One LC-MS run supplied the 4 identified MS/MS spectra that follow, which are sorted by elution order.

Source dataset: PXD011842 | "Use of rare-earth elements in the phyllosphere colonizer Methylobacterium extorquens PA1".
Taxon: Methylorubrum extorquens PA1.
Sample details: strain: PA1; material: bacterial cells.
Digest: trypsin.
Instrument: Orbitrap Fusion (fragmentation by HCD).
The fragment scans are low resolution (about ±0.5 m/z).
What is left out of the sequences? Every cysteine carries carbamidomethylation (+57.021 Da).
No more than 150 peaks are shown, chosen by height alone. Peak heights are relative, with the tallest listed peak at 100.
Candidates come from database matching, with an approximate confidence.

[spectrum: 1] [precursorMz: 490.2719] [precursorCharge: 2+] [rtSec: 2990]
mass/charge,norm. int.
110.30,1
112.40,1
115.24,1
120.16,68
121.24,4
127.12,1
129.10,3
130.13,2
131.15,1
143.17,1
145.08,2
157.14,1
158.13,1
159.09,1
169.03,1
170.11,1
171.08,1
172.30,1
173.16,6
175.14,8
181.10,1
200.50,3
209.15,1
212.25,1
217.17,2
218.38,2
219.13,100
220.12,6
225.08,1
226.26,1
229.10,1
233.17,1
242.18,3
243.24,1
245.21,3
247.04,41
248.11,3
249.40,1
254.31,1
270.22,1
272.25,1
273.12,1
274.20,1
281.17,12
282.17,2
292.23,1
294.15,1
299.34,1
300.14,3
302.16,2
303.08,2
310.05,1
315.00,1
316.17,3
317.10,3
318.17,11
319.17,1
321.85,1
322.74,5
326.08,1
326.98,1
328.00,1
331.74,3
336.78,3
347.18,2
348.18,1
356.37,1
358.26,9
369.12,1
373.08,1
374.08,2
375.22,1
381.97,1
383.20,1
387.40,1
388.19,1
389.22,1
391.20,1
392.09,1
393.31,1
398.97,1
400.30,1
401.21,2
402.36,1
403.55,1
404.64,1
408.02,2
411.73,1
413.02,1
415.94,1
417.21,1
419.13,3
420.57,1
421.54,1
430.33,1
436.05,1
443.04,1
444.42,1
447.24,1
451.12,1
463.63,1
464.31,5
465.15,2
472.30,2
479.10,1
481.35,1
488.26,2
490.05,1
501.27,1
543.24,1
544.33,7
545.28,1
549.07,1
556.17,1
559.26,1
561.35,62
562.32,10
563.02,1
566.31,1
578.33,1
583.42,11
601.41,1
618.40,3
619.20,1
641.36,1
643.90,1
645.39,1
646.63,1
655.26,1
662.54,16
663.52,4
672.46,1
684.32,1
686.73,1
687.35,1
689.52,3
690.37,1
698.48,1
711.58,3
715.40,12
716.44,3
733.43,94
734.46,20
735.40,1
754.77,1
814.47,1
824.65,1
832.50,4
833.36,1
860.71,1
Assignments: y1 +R (175.14); y3 +AA (317.10); y4 +F (464.31); y5 +P (561.35); y5(2+) (281.17); y6 +T (662.54); y6(2+) (331.74); y7 +A (733.43); y8 +V (832.50); b2 +FV (247.04); b3 +A (318.17); b4 +T (419.13); b7 +PFA (734.46); y5-NH3 (544.33); y7-H2O (715.40); y7-H2O(2+) (358.26); a2 (219.13); y4 13C (465.15); y5-NH3 13C (545.28); y5 13C (562.32); b7 13C (735.40); y8 13C (833.36)
Top hit: FVATPFAAR, 99%

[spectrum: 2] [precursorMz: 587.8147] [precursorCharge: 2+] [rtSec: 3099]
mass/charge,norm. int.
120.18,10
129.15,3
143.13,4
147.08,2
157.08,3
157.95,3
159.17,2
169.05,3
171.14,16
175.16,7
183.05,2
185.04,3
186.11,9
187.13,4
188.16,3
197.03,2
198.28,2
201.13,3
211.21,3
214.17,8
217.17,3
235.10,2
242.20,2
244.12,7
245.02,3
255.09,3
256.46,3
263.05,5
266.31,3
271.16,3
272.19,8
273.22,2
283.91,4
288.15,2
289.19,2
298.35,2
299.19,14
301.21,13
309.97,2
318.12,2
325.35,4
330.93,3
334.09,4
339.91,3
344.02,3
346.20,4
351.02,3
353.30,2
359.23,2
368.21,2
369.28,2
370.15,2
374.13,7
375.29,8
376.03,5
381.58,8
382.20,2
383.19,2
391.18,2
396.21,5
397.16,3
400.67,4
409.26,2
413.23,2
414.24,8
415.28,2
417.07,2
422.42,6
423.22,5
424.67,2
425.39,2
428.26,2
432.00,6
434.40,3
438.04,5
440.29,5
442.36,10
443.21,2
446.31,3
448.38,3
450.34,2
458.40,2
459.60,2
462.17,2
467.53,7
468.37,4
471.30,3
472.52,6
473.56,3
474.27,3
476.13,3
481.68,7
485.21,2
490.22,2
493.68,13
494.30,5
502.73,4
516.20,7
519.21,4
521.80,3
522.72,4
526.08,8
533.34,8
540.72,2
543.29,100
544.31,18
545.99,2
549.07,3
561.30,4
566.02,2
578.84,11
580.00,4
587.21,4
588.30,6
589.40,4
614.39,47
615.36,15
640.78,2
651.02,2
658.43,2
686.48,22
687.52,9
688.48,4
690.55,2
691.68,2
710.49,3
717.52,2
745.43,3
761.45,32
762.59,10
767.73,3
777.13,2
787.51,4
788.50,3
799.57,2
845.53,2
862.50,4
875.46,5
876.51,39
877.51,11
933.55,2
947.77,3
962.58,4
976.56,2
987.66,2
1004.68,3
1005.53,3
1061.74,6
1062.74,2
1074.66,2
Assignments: y1 +R (175.16); y2 +L (288.15); y3 +S (375.29); y4 +A (446.31); y5 +P (543.29); y5(2+) (272.19); y6 +A (614.39); y7 +F (761.45); y8 +D (876.51); b2 +LG (171.14); b3 +Q (299.19); b4 +D (414.24); b5 +F (561.30); y4-H2O (428.26); b4-H2O (396.21); a2 (143.13); p-H2O(2+) (578.84); immonium F (120.18); b4 13C (415.28); y6 13C (615.36); y7 13C (762.59); y8 13C (877.51)
Top hit: LGQDFAPASLR, 99%

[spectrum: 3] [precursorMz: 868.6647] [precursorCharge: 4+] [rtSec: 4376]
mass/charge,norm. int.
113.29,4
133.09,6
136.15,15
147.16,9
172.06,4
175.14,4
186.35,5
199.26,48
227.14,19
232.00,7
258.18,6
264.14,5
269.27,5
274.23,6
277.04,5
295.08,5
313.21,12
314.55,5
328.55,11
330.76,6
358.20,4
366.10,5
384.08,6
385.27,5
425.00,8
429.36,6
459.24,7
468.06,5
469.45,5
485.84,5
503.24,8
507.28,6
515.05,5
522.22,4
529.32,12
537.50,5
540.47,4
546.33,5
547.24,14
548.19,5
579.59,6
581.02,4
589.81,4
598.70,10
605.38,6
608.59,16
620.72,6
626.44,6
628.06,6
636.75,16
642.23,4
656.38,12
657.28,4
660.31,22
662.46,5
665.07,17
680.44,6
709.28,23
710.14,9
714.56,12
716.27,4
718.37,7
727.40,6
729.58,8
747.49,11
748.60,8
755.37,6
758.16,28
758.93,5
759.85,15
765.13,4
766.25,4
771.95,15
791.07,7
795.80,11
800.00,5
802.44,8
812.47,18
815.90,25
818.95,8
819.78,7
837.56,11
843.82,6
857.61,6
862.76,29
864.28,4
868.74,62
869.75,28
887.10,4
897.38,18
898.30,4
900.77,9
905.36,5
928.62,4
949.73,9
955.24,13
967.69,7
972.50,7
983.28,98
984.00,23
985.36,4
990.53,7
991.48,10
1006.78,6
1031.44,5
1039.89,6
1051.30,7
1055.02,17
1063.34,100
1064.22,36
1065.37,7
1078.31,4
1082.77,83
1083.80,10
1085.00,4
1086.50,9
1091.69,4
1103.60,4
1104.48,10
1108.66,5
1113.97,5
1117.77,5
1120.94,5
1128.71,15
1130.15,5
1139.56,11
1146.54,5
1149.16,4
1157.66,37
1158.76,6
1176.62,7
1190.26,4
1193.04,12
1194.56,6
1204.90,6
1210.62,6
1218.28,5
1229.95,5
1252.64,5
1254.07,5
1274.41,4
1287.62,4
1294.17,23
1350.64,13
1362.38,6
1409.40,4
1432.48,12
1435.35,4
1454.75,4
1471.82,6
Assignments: y1 +R (175.14); y5 (656.38); y10(2+) (608.59); y11(2+) +L (665.07); y12(2+) +V (714.56); y13(2+) +S (758.16); y16(3+) +DYD (636.75); y17(2+) +G (983.28); y18(2+) +C (1063.34); y18(3+) (709.28); y19(2+) +M (1128.71); y20(3+) +G (771.95); y21(2+) +A (1193.04); y23(3+) +SD (862.76); y24(3+) +L (900.77); y30(3+) (1082.77); b2 +IL (227.14); y2-H2O (313.21); a2 (199.26); immonium Y (136.15); y5 13C (657.28)
Top hit: ILPGGTAYLSDAGMCGDYDSVLGMQKDEPVRR, 99%

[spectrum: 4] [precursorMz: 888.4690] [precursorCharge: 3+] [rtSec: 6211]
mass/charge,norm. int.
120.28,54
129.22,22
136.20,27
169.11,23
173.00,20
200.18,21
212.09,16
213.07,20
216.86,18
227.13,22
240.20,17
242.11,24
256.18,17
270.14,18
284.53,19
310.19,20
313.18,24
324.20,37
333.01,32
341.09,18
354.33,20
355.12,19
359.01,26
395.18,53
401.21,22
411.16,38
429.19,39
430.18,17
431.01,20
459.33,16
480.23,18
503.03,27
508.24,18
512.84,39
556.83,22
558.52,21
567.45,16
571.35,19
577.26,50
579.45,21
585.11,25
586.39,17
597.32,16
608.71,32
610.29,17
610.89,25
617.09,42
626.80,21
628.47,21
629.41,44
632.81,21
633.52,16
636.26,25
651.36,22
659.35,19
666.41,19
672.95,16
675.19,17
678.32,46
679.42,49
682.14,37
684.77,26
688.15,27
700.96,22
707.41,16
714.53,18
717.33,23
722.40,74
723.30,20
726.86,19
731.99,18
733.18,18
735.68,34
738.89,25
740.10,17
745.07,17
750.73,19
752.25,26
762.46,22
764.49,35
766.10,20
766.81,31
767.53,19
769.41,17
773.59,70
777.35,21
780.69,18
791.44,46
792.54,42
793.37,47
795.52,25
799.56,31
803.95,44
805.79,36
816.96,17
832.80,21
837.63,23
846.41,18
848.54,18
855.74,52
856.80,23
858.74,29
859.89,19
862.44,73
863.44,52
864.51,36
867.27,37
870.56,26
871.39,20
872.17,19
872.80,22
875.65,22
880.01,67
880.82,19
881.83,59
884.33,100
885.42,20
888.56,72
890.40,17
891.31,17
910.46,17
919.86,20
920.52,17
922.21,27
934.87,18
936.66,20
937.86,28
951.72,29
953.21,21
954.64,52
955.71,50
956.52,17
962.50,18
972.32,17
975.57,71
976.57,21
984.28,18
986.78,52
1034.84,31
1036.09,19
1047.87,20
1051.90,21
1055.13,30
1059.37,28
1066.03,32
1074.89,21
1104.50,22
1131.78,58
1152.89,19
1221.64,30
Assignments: y5 (577.26); y6 +T (678.32); y7 +L (791.44); y8 +A (862.44); y9 +L (975.57); y11 +GV (1131.78); y17(2+) (855.74); b8 (769.41); b10 +GQ (954.64); b16(2+) (766.81); b17(2+) +G (795.52); b15-H2O(2+) (722.40); y8 13C (863.44); y9 13C (976.57)
Top hit: LTLTPGDAGQPPEALAGVLALTEDGTR, 90%